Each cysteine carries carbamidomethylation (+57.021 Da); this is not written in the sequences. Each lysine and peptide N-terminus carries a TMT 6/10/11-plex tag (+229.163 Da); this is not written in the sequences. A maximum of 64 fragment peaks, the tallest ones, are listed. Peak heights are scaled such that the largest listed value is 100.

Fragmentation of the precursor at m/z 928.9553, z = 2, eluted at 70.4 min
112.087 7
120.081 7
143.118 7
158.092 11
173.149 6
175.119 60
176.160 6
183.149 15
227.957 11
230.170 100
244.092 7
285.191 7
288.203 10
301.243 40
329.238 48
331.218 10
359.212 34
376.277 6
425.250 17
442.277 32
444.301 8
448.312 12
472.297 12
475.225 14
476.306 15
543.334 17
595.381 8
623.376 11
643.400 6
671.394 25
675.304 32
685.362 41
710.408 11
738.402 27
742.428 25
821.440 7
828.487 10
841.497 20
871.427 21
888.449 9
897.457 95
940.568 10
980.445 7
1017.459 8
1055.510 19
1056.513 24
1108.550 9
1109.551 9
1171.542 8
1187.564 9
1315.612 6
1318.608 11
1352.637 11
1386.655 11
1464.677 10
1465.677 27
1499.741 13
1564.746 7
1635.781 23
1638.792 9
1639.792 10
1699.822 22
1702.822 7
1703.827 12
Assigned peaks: imm. R-NH3 112.087, imm. F 120.081, y1-NH3 158.092, y1 175.119, tag ion 230.170, a1 301.243, b1 329.238, y4-NH3 425.250, y4 442.277, a2 448.312, b2 476.306, a3 595.381, b3 623.376, y6 685.362, a4 710.408, b4 738.402, b5-CH4SO 821.440, y8 871.427, y10-CH4SO 1055.510, y10-CH4SO iso1 1056.513, b8-CH4SO 1108.550, b8-CH4SO iso1 1109.551, y13-CH4SO 1464.677
Hits:
* VFFDM[Oxidation]TADNEPLGR - almost certain, 98%
PTMs: oxidation on M5 | Theoretical neutral mass: 1855.8977 Da | Share of listed intensity explained: 48% | Cleavages seen: 8 of 13 | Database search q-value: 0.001 | Protein match: Peptidyl-prolyl cis-trans isomerase (Cyp1, P25007) | Organism: Drosophila melanogaster | Observed mass: 1855.896 Da | Order not shown by the fragments: M5-T6, A7-D8, N9-E10, P11-G13

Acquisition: Organism: Drosophila melanogaster. Sample details: material: embryos; time: 18-24 h after egg laying; extract: anti-HA immunoprecipitation; mixed conditions: BRWD3-HA IP and Oregon-R control IP, 3 replicates each. Cleaved with trypsin. Which instrument and fragmentation? Orbitrap Fusion and HCD.